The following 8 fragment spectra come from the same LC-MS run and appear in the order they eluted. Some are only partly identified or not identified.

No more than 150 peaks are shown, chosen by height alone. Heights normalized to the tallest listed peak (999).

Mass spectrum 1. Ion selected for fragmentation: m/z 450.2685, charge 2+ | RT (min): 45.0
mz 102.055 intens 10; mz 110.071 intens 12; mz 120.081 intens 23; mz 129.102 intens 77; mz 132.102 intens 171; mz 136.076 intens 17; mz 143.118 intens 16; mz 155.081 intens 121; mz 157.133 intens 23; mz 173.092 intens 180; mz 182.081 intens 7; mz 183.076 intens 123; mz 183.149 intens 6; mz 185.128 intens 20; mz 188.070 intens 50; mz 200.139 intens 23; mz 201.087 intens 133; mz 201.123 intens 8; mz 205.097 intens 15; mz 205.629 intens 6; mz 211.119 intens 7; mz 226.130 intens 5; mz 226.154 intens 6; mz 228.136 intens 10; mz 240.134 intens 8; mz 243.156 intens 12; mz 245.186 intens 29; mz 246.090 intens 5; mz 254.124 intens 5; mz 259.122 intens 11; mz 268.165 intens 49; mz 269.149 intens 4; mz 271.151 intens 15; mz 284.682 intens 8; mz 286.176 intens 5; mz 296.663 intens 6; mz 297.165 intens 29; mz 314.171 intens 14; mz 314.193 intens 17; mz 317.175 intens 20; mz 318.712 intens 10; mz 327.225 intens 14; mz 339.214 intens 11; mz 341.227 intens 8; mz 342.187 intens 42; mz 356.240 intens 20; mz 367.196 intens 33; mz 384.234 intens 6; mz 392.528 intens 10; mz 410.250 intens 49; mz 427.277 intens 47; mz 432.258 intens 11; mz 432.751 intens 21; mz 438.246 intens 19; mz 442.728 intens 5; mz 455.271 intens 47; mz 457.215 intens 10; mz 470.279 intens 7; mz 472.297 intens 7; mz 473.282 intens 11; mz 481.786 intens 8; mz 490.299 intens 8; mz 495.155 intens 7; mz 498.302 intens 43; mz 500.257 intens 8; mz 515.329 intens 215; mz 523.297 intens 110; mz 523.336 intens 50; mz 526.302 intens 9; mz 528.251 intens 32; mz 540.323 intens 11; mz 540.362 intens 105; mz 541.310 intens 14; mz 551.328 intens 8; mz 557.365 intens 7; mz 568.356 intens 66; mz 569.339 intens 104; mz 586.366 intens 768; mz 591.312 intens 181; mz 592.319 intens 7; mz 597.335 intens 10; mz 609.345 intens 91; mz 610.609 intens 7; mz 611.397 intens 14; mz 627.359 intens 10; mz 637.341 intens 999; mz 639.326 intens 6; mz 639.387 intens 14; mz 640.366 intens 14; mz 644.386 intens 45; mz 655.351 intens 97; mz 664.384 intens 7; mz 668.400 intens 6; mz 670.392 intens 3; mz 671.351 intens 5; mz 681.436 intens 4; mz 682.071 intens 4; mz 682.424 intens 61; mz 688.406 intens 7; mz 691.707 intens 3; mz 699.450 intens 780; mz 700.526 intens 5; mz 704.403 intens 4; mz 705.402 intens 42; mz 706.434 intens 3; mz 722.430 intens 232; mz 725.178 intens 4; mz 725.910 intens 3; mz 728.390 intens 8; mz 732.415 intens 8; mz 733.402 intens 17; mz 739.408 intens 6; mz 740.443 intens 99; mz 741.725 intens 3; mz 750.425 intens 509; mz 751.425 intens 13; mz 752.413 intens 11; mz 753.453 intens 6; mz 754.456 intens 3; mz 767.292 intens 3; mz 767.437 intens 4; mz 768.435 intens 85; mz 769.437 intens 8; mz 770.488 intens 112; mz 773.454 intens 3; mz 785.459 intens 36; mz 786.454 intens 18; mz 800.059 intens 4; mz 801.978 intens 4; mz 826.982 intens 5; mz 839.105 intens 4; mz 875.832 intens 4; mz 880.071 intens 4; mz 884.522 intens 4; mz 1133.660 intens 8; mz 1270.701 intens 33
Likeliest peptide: EALARNLL
Confidence: very strong
Modifications: none
Molecular formula: C39H70N12O12
Mass error: -1.3 ppm
Organism: Homo sapiens
Observed mass: 898.522 Da
Fragment ions: a(1) 102.055; y(1) 132.102; internal AL-CO 157.133; a(2) 173.092; b(2)-H2O 183.076; internal AL 185.128; internal NL-CO 200.139; b(2) 201.087; internal NL 228.136; internal RN-CO 243.156; y(2) 245.186; internal RN 271.151; a(3) 286.176; b(3) 314.171; internal LAR 341.227; internal ARN 342.187; b(4)-H2O 367.196; internal RNL 384.234; internal LARN 455.271; y(4)-NH3 498.302; y(4) 515.329; b(5)-H2O 523.297; b(5) 541.310; y(5)-NH3 569.339; y(5) 586.366; a(6) 627.359; b(6)-H2O 637.341; b(6) 655.351; y(6)-NH3 682.424; y(6) 699.450; a(7) 740.443; b(7)-H2O 750.425; b(7)-H2O isotope 751.425; b(7) 768.435; b(7) isotope 769.437; y(7) 770.488

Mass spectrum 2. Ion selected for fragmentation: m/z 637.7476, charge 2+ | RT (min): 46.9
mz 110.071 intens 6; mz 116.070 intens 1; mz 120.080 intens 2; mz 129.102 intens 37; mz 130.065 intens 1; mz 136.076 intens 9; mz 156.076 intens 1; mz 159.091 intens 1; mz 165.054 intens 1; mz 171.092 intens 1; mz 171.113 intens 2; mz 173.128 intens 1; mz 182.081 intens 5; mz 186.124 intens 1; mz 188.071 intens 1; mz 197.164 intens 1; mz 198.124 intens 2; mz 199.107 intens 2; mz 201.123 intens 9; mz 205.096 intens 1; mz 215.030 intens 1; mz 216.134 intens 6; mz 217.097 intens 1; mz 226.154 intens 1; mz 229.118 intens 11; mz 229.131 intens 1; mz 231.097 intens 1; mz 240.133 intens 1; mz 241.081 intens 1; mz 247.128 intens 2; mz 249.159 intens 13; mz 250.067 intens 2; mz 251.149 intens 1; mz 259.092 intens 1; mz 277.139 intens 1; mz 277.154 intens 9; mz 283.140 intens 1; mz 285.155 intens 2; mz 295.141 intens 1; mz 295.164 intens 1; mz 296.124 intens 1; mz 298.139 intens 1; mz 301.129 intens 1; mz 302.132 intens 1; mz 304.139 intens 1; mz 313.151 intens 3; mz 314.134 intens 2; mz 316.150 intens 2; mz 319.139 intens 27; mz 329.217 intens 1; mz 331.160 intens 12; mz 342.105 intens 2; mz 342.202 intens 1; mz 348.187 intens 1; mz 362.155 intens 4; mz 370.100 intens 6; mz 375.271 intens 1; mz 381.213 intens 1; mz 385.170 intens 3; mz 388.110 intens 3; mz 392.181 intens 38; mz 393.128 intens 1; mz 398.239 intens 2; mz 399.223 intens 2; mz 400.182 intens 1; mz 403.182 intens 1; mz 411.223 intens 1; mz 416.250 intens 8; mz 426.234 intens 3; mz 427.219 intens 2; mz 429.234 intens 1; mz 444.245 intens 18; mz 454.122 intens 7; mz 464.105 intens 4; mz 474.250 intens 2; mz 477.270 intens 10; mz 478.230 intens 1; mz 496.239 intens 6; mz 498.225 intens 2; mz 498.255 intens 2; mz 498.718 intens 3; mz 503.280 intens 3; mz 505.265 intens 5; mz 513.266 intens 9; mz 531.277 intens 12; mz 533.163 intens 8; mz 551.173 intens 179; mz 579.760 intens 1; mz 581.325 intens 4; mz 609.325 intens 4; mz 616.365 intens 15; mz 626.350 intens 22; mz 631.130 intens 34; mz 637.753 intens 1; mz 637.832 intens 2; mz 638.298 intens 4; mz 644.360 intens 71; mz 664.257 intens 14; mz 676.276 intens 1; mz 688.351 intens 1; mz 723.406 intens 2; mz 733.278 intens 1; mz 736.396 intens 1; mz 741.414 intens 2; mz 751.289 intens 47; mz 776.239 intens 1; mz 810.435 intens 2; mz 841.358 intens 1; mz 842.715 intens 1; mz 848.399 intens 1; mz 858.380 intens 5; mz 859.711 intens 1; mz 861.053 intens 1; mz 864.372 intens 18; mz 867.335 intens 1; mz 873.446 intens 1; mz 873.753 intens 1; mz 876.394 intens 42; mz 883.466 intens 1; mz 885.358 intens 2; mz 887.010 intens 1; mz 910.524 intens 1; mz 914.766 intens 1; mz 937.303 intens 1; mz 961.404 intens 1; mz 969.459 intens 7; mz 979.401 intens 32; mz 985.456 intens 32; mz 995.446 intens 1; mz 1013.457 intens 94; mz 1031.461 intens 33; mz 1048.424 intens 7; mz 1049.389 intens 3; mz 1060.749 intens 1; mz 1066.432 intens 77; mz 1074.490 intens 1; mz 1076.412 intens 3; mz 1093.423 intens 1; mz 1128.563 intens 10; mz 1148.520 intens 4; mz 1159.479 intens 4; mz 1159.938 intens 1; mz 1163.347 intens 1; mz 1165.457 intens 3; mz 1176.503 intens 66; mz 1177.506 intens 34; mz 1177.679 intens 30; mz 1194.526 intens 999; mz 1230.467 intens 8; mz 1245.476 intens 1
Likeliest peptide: unassigned
Observed mass: 1273.481 Da

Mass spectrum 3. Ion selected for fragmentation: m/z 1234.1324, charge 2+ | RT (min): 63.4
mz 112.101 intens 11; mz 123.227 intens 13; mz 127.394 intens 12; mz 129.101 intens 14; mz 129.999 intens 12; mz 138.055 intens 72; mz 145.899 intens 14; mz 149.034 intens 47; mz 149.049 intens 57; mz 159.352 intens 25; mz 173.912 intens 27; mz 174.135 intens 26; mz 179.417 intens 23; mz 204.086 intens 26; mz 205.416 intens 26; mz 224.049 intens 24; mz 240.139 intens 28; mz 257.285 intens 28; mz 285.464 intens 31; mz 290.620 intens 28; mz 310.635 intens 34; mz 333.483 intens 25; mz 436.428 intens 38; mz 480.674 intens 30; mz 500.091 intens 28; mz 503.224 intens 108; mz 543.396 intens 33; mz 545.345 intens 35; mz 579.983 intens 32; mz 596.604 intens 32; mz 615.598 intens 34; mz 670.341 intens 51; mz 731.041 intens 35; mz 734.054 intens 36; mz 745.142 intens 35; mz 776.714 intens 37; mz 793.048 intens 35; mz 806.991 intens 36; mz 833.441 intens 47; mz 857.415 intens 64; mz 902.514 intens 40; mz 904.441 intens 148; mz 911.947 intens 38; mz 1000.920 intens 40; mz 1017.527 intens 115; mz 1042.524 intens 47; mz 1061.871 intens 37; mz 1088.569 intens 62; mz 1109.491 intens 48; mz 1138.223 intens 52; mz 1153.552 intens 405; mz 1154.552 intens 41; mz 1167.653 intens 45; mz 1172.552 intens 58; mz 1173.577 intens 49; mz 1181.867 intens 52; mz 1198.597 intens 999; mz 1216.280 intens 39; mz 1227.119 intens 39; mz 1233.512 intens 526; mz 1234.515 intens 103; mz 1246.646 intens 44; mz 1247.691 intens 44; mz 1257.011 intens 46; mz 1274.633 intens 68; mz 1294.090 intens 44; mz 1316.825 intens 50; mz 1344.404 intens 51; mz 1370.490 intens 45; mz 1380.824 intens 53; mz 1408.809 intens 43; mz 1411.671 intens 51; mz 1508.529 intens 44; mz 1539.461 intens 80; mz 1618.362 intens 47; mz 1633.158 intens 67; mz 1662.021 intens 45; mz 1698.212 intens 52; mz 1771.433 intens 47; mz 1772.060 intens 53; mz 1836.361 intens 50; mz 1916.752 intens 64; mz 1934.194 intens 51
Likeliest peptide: not identified
Observed mass: 2466.250 Da

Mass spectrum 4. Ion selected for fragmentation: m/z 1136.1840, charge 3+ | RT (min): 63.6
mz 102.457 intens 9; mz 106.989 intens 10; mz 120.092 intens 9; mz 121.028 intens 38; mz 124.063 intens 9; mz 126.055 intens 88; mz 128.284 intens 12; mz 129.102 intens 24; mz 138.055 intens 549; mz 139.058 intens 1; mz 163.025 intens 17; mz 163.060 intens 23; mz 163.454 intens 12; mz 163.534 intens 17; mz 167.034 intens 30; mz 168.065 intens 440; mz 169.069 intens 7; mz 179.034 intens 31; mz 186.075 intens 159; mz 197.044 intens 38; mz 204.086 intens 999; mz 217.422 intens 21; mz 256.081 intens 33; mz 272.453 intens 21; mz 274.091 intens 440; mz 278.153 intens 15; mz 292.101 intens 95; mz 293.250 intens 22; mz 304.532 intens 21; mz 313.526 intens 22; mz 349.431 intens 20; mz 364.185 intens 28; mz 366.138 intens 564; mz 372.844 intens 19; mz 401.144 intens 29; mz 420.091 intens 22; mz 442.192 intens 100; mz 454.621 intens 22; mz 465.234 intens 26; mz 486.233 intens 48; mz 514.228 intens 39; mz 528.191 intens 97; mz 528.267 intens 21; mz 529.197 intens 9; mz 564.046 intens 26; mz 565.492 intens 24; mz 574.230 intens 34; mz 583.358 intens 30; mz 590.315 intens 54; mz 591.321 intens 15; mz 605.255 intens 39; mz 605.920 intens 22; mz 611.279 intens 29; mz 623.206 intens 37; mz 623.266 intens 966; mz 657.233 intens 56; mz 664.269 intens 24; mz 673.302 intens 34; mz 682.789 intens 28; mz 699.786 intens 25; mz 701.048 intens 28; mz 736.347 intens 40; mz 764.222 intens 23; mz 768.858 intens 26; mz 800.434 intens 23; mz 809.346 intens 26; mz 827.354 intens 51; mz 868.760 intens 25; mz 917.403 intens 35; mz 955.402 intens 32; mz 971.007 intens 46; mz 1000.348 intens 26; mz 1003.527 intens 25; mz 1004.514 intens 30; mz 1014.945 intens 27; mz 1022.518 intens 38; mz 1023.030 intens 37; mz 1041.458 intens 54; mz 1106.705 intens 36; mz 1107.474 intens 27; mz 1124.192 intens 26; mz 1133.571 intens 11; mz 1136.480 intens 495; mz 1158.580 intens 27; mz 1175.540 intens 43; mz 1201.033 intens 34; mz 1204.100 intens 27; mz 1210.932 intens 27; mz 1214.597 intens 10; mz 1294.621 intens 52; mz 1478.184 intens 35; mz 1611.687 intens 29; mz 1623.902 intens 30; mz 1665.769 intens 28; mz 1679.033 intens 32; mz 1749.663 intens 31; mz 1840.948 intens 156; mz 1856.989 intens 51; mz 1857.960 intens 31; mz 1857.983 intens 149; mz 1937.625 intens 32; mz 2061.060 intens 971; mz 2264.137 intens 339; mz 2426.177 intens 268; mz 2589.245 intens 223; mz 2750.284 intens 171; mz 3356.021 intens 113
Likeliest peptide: unknown
Observed mass: 3405.530 Da

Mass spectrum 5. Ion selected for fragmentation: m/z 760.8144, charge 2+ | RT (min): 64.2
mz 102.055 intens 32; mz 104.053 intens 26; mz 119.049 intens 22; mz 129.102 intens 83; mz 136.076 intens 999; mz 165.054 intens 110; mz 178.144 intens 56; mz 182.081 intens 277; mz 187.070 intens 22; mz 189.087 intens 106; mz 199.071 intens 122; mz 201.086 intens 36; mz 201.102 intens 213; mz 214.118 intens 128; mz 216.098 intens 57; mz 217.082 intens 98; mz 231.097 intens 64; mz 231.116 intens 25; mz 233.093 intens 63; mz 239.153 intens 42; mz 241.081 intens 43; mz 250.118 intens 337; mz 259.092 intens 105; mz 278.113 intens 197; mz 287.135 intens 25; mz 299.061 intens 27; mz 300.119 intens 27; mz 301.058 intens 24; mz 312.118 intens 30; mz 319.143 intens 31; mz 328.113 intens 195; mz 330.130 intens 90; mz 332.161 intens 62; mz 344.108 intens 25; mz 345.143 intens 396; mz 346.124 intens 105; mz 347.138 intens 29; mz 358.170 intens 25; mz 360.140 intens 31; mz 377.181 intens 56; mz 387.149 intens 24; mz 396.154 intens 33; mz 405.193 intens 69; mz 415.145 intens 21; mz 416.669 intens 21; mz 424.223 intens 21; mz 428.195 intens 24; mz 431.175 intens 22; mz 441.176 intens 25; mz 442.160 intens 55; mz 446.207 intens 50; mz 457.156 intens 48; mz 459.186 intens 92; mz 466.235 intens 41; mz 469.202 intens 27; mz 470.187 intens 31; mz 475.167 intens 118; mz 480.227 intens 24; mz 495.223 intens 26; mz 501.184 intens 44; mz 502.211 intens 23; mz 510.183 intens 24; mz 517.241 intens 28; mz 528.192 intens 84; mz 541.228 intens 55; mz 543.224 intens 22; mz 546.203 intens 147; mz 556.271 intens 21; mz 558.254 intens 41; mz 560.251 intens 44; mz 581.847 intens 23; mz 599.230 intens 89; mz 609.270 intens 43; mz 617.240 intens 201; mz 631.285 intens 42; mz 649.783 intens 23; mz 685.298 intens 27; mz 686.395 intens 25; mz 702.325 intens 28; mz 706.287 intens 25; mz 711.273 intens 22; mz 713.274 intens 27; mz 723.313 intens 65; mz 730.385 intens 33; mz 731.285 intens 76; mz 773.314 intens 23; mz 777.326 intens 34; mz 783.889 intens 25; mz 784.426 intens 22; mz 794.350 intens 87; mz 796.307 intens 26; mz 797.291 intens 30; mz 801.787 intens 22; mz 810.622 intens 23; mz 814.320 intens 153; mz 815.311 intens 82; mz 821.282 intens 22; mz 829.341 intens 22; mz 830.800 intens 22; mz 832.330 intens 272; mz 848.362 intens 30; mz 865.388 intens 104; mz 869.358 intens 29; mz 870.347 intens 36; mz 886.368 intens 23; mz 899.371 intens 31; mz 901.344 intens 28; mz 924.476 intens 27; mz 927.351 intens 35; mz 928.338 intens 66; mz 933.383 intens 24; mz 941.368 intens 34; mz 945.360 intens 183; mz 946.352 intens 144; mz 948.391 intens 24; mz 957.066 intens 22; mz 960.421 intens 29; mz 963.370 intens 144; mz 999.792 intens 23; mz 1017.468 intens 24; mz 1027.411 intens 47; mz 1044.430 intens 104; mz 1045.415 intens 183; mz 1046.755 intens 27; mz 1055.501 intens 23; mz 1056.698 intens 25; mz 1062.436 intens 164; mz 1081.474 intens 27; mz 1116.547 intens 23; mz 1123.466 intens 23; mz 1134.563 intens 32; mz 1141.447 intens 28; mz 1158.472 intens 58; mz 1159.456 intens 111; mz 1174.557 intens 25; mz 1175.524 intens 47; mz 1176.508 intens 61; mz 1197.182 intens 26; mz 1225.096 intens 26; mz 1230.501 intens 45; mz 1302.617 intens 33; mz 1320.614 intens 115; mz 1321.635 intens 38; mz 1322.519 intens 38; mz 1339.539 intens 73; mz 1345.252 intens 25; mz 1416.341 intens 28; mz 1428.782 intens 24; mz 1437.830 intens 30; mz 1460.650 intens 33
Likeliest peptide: no confident match
Observed mass: 1519.614 Da

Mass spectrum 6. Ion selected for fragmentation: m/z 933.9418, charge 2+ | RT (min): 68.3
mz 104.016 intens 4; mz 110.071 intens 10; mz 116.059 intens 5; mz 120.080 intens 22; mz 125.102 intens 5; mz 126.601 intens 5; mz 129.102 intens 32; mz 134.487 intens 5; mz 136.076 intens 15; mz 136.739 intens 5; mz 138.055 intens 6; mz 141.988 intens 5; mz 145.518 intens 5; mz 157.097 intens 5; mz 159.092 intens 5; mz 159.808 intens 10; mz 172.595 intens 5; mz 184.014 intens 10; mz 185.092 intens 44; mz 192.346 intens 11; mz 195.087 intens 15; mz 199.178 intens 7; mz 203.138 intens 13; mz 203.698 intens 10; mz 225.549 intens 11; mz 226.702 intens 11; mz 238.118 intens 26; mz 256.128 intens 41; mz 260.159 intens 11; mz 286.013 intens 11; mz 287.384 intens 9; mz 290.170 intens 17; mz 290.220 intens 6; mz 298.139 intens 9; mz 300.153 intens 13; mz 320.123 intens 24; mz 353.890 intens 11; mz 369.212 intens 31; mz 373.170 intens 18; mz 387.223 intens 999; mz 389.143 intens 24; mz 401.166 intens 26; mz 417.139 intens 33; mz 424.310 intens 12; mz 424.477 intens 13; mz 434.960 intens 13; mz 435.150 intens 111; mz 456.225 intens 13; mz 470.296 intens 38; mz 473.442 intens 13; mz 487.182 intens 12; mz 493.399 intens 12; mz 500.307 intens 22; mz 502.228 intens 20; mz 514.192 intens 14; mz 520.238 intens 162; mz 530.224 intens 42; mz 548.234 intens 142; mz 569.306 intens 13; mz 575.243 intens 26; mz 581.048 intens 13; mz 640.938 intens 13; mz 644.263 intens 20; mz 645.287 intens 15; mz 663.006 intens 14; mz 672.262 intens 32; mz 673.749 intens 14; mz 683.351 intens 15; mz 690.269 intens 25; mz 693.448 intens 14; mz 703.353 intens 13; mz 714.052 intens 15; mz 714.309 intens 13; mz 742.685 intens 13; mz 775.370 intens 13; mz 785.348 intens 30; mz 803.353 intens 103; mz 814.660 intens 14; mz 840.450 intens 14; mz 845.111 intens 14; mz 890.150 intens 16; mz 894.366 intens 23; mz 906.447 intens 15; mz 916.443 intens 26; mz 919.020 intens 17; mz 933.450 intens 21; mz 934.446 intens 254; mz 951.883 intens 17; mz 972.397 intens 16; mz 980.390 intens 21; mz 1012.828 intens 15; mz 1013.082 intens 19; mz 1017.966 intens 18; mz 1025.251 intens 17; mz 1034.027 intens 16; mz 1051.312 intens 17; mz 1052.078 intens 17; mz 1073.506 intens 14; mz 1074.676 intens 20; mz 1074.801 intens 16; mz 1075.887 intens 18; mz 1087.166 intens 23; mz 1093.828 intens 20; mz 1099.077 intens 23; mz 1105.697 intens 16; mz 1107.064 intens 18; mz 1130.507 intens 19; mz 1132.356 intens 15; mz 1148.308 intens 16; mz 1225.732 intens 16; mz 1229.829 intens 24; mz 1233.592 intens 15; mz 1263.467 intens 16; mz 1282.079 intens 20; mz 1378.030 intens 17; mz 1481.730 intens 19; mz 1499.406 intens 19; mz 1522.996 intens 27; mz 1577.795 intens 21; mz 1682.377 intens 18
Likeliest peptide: none found
Observed mass: 1865.869 Da

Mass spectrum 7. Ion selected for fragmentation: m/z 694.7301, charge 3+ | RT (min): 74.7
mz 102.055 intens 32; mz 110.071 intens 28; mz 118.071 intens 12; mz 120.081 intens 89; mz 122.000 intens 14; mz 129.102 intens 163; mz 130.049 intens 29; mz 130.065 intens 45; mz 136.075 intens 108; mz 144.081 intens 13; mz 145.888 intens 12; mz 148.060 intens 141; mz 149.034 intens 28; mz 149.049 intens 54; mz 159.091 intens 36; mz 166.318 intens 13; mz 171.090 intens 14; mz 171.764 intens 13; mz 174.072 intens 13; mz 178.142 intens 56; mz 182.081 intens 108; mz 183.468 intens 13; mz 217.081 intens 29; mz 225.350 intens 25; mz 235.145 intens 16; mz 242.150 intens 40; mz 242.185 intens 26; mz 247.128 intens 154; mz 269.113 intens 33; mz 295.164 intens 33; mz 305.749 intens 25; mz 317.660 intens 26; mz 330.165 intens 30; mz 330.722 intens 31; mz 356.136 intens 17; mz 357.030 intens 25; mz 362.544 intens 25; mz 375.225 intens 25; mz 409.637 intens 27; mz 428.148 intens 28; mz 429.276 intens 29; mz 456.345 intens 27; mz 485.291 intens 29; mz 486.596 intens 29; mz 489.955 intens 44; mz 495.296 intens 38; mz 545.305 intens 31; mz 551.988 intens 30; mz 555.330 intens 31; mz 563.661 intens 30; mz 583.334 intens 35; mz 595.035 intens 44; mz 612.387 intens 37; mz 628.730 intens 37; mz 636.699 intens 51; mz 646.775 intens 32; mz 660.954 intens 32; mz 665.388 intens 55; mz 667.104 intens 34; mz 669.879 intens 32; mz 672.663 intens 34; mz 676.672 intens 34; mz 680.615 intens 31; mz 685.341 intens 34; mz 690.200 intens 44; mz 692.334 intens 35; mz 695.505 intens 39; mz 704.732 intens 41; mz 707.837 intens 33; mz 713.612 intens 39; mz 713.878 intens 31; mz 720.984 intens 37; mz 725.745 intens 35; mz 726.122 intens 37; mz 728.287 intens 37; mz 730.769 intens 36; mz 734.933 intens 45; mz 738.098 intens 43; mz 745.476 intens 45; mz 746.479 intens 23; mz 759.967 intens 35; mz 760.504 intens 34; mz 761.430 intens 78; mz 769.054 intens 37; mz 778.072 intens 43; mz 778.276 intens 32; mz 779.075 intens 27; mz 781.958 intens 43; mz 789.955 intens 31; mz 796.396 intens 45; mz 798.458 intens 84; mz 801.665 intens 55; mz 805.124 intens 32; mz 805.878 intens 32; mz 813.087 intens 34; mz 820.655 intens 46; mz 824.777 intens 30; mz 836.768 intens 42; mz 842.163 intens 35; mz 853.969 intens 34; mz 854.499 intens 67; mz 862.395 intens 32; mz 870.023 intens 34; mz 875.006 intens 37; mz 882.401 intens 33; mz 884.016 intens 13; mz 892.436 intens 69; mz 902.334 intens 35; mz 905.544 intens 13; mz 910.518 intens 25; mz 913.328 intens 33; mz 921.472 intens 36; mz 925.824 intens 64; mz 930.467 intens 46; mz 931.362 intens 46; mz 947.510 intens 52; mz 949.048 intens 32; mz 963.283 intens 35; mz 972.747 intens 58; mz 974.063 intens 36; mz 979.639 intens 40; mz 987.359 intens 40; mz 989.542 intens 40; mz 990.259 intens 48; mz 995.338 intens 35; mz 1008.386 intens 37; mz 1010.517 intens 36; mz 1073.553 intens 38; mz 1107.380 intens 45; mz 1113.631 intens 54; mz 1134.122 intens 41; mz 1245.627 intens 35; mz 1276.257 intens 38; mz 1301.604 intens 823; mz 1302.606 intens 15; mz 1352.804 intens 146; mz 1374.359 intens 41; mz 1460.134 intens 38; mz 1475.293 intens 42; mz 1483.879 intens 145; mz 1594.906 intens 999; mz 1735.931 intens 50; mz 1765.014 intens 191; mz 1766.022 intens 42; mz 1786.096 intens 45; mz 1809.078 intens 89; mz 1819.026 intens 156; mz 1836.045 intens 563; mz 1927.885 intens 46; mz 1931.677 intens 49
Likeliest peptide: LKQLRVLQLMENQIGAVE
Confidence: strong
Modifications: none
Molecular formula: C91H160N26O27S
Mass error: +0.9 ppm
Organism: Homo sapiens
Observed mass: 2081.168 Da
Fragment ions: imm(E) 102.055; y(1)-H2O 130.049; y(1) 148.060; internal IGA 242.150; b(2) 242.185; y(2) 247.128; b(10)^2+ 612.387; b(14)^2+ 854.499; b(8) 979.639; b(11) 1352.804; b(13) 1594.906; b(15) 1765.014; b(15) isotope 1766.022; b(16)-NH3 1819.026; b(16) 1836.045

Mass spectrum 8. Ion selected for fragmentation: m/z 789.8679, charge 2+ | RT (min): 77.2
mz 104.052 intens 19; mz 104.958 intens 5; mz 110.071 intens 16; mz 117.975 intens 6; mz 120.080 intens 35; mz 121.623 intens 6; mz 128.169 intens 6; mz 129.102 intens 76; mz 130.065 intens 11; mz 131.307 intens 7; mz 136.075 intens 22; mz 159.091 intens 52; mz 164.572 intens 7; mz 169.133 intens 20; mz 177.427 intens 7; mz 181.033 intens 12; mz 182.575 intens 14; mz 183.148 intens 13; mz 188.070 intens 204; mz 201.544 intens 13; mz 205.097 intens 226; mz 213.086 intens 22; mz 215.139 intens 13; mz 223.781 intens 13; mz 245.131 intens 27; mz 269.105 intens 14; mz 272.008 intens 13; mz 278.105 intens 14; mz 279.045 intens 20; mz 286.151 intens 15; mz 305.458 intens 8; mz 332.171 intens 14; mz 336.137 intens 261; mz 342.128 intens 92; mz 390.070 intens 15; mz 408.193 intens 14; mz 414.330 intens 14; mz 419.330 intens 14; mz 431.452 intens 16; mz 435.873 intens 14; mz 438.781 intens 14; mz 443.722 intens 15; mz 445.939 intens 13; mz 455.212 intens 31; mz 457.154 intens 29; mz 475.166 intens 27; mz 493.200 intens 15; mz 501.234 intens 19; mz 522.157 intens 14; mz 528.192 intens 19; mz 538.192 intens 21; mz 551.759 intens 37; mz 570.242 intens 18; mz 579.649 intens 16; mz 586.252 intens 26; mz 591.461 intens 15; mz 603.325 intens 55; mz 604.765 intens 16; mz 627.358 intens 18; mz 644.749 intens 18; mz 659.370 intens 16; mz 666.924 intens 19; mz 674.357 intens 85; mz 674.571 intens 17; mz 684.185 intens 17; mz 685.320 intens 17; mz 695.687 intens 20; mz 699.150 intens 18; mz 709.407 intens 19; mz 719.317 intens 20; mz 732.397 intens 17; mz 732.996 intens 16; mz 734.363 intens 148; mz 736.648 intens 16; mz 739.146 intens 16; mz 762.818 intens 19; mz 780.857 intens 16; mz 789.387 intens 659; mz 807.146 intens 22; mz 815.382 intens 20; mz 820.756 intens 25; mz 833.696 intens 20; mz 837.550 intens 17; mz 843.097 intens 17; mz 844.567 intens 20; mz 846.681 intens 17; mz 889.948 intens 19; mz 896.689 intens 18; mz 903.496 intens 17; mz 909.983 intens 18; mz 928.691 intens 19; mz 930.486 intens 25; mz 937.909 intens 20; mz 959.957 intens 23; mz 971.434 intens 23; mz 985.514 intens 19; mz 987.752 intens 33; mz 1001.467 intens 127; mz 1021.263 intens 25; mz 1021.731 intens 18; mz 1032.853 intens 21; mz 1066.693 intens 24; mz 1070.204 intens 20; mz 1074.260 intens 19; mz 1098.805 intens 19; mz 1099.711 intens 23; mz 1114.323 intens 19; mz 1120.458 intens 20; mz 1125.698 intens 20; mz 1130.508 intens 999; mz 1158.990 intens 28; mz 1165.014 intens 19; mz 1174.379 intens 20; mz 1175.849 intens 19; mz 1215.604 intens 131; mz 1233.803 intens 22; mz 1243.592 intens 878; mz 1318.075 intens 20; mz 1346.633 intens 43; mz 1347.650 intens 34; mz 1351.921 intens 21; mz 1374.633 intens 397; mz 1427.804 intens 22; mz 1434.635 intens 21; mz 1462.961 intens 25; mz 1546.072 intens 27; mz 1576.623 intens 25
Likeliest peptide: REFGIADPDEIMW
Confidence: very strong
Modifications: none
Molecular formula: C71H103N17O22S
Mass error: +1.8 ppm
Organism: Homo sapiens
Observed mass: 1577.721 Da
Fragment ions: imm(M) 104.052; imm(F) 120.080; imm(W) 159.091; y(1) 205.097; internal DP 213.086; internal IM 245.131; b(2) 286.151; y(2) 336.137; internal PDE 342.128; b(8)^2+ 443.722; internal PDEI 455.212; internal DPDE 457.154; b(9)^2+ 501.234; internal PDEIM 586.252; b(5) 603.325; b(6) 674.357; precursor-H2O^2+ 780.857; b(9) 1001.467; b(10) 1130.508; a(11) 1215.604; b(11) 1243.592; a(12) 1346.633; b(12) 1374.633

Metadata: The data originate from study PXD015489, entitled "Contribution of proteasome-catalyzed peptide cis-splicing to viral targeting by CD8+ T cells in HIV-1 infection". Source species: Homo sapiens. Sample details: strain: C8166; material: T cell line cells; treatment: uninfected; extract: HLA class I-bound peptides (W6/32 immunoprecipitation). The peptides were not produced by a protease digestion step. Instrument | Orbitrap Fusion Lumos.